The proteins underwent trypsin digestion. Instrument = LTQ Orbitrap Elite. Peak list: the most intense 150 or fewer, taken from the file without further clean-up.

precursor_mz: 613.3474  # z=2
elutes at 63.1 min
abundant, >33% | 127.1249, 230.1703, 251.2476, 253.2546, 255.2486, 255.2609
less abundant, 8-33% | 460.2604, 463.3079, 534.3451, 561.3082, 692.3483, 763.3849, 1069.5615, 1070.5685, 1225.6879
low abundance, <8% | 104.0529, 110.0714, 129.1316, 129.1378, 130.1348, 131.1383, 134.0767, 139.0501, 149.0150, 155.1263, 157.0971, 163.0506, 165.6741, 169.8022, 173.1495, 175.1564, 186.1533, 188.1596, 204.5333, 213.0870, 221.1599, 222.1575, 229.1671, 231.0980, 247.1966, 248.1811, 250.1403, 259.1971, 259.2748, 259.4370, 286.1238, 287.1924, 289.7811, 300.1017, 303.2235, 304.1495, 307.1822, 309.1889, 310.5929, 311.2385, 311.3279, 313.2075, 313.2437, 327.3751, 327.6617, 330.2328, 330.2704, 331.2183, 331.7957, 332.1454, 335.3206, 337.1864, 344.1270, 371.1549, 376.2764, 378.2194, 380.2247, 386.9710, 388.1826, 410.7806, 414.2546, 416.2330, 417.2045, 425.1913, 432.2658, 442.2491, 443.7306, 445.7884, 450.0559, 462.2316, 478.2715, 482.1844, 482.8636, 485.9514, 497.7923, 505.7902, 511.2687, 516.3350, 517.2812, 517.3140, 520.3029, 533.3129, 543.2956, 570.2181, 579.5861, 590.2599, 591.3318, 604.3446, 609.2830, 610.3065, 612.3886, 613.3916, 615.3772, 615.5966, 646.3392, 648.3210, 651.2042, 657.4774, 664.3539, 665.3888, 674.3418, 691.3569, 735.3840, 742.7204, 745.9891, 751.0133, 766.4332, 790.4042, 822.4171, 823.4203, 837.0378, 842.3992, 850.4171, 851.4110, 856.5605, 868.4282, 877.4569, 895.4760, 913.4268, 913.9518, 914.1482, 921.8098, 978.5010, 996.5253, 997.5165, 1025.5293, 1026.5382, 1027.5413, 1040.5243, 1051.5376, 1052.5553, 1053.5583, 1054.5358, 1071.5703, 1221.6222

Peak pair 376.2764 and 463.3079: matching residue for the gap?
The peaks are 87.0315 apart, matching serine (S) with residue mass 87.0320.

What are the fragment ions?
104.0529 M immonium, 127.1249 reporter ion, 129.1316 reporter ion, 129.1378 reporter ion, 130.1348 reporter ion, 131.1383 reporter ion, 230.1703 whole tag, 303.2235 a1, 331.2183 b1, 376.2764 y1, 432.2658 a2, 442.2491 b2-H2O, 460.2604 b2, 463.3079 y2, 516.3350 y3-H2O, 517.3140 y3-NH3, 533.3129 a3, 534.3451 y3, 543.2956 b3-H2O, 561.3082 b3, 604.3446 precursor-H2O++, 664.3539 a4, 665.3888 y4, 674.3418 b4-H2O, 692.3483 b4, 763.3849 b5, 766.4332 y5, 850.4171 b6, 877.4569 y6-H2O, 895.4760 y6, 1225.6879 precursor

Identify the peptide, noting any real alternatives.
{"(tmt)-TETMASK(tmt)": 0.99}

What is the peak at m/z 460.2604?
Assignment for m/z 460.2604: b2, i.e. the first 2 residues (TE), charge 1+.

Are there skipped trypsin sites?
No.

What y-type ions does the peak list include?
y1, y2, y3, y4, y5 and y6.

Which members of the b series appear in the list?
b1, b2, b3, b4, b5 and b6.